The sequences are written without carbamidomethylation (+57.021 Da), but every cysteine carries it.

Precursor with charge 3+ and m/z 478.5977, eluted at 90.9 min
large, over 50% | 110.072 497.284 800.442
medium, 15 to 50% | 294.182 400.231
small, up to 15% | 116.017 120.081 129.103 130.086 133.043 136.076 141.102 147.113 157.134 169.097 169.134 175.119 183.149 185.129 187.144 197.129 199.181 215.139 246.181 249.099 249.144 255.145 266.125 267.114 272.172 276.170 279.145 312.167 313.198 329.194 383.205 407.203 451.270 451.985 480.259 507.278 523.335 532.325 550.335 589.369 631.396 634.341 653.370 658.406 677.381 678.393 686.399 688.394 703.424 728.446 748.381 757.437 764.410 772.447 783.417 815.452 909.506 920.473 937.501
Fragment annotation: 175.119: y1, 272.172: y2, 329.194: y3, 400.231: y4, 497.284: y5, 249.144: y5 2+, 634.341: y6, 748.381: y7, 313.198: b2, 523.335: b4, 686.399: b5, 800.442: b6, 937.501: b7, 255.145: y2-NH3, 312.167: y3-NH3, 383.205: y4-NH3, 480.259: y5-NH3, 783.417: b6-NH3, 920.473: b7-NH3, 129.103: a1, 658.406: a5, 772.447: a6, 909.506: a7, 141.102: int(PA-CO), 169.097: int(PA), 110.072: immonium H, 136.076: immonium Y
Interpretation: [+43.0058]-LRPLYNHPAGPR
Certainty: 0.99
Precursor error: +1.7 ppm
Intensity explained: 69%
Bond coverage: 9 of 11
Taxon: Homo sapiens
Residues the ladder does not order: L1-R2, P3-L4

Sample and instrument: Origin (species): Homo sapiens. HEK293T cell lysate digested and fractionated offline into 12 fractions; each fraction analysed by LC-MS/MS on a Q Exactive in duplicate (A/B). The sample: strain: HEK293T; material: cells; method: Q Exactive, data-dependent MS/MS. Cleaved with trypsin. Spectra were acquired by HCD fragmentation.